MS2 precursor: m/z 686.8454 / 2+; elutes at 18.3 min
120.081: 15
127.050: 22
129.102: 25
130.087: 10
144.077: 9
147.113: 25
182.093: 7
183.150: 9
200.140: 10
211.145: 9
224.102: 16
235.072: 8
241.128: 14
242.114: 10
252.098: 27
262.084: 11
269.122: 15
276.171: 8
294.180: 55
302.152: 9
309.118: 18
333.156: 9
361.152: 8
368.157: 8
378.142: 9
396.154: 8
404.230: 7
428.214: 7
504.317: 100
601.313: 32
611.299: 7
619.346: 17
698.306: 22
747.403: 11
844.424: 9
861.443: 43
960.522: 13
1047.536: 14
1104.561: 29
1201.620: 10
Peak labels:
147.113 y1 +K
294.180 y2 +F
504.317 y4 +PI
619.346 y5 +D
747.403 y6 +Q
861.443 y7 +N
960.522 y8 +V
1047.536 y9 +S
1104.561 y10 +G
1201.620 y11 +P
601.313 y11²⁺
269.122 b2 +[Carbamidomethyl]-NP
129.102 y1-H2O
130.087 y1-NH3
276.171 y2-H2O
844.424 y7-NH3
252.098 b2-NH3
309.118 b3-NH3
396.154 b4-NH3
144.077 a1
241.128 a2
183.150 int. PI-CO
211.145 int. PI
224.102 int. PGS-H2O
242.114 int. PGS
120.081 Imm-F
Candidates, best first:
  [Carbamidomethyl]-NPGSVNQDPIFK (possible, 60%)
  something unlisted (possible, 40%)
Neutral mass: 1371.676 Da

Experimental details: The biological material was derived from Arabidopsis thaliana. Recorded for this sample: material: anthers; time: flower stage 12-15; extract: immunoprecipitate. Protease: trypsin. For these measurements the instrument was LTQ and fragmentation was done by HCD.